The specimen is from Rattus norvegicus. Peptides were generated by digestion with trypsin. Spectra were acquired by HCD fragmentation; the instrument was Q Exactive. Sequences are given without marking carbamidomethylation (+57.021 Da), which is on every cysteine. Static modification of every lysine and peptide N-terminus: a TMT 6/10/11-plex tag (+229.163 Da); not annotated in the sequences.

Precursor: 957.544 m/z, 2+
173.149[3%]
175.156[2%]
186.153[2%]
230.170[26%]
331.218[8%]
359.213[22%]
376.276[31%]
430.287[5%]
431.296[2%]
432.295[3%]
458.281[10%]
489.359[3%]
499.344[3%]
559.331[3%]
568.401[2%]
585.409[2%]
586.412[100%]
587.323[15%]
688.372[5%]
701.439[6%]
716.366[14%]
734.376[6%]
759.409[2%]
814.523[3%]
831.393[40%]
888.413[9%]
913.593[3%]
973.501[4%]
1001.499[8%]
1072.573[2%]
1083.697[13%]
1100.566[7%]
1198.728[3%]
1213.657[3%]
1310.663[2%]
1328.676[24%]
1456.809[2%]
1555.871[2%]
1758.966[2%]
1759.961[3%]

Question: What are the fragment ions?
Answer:
  230.170 intact tag
  331.218 a1
  359.213 b1
  376.276 y1
  430.287 a2
  458.281 b2
  489.359 y2
  559.331 a3
  568.401 y3-H2O
  586.412 y3
  587.323 b3
  688.372 a4
  701.439 y4
  716.366 b4
  814.523 y5
  831.393 b5
  888.413 b6
  913.593 y6
  973.501 a7
  1001.499 b7
  1072.573 a8
  1083.697 y8
  1100.566 b8
  1198.728 y9
  1213.657 b9
  1310.663 b10-H2O
  1328.676 b10
  1456.809 y11
  1555.871 y12

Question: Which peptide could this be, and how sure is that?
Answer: EVEEN(deam)GIVLDPLK (confident)